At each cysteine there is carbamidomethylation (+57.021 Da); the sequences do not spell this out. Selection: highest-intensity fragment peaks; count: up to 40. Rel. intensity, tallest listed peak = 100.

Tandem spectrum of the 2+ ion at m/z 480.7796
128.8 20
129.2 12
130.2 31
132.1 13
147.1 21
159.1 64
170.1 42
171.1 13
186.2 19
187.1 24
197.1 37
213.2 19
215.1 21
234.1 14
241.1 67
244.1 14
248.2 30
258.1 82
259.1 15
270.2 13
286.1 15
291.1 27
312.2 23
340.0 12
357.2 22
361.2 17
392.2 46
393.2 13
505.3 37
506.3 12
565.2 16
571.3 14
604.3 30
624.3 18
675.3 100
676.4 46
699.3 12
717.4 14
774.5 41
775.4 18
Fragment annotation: 147.1 -> y1, 234.1 -> y2, 258.1 -> a2, 286.1 -> b2, 291.1 -> y3, 357.2 -> b3, 392.2 -> y4, 393.2 -> y4 iso1, 505.3 -> y5, 506.3 -> y5 iso1, 604.3 -> y6, 675.3 -> y7, 676.4 -> y7 iso1, 774.5 -> y8, 775.4 -> y8 iso1
Top candidate: WVAVLTGSK [secure]
Theoretical neutral mass: 959.5440 Da
Precursor mass error: +0.7 ppm
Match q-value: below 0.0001
Protein match: Major facilitator superfamily MFS_1 (Tery_3273, Q10ZD9)
Residues: 145-153
Neutral mass: 959.545 Da
Residues the ladder does not order: none

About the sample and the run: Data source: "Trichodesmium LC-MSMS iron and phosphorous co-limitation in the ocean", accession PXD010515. The sample comes from Trichodesmium erythraeum IMS101. The sample: strain: IMS101. Digestion enzyme: trypsin. Source instrument: Orbitrap Fusion. Low-resolution MS/MS; allow 0.5 m/z on fragment masses.